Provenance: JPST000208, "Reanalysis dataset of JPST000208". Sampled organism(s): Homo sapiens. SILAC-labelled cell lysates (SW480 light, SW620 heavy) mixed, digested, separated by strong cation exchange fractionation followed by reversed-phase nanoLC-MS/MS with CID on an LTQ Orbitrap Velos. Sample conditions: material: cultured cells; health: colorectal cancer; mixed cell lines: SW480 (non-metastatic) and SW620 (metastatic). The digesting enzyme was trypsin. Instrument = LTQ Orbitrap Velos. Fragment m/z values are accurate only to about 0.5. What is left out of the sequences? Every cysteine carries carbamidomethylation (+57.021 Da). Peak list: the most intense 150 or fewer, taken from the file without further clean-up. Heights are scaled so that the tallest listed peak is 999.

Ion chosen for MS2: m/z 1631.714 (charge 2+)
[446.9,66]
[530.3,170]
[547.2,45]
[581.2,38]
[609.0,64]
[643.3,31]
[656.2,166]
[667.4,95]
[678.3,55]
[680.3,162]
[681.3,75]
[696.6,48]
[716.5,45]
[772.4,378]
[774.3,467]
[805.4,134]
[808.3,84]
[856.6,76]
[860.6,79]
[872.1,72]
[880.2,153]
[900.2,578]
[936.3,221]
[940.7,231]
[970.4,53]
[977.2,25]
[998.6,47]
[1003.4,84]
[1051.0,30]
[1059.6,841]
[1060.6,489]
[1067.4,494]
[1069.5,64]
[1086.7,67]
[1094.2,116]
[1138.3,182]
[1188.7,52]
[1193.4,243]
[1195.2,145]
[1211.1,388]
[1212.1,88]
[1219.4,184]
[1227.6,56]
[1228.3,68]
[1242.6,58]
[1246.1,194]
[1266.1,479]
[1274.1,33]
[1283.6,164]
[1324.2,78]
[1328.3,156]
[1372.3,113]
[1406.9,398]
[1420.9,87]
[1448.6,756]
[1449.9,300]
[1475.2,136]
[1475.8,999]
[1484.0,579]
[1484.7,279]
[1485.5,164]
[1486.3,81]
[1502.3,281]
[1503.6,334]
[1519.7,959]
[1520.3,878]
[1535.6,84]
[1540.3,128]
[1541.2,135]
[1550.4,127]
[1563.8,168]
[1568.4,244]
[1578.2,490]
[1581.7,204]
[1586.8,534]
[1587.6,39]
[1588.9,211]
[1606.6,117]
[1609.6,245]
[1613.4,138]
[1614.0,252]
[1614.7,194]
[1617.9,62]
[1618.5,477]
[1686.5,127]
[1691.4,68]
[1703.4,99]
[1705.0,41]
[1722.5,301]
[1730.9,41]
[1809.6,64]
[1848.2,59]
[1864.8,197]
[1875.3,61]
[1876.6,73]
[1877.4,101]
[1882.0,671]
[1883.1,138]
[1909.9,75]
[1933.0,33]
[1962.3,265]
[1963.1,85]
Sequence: (pyro)-QLAPGMVQQMQSVCSDCNGEGEVINEKDR - 99%
Explained intensity: 26%
Bond coverage: 12 of 28
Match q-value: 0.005
Assigned peaks: [(547.2, "y4"), (774.3, "y6"), (1059.6, "y9"), (1188.7, "y10"), (1519.7, "y13"), (1228.3, "y21++"), (1406.9, "y24++"), (1484.0, "y26++"), (581.2, "b6"), (680.3, "b7"), (808.3, "b8"), (936.3, "b9"), (1067.4, "b10"), (530.3, "y4-NH3"), (643.3, "y5-H2O"), (1227.6, "y11-H2O"), (1864.8, "y16-NH3"), (1475.2, "y26-H2O++"), (681.3, "b7 iso1"), (1060.6, "y9 iso1")]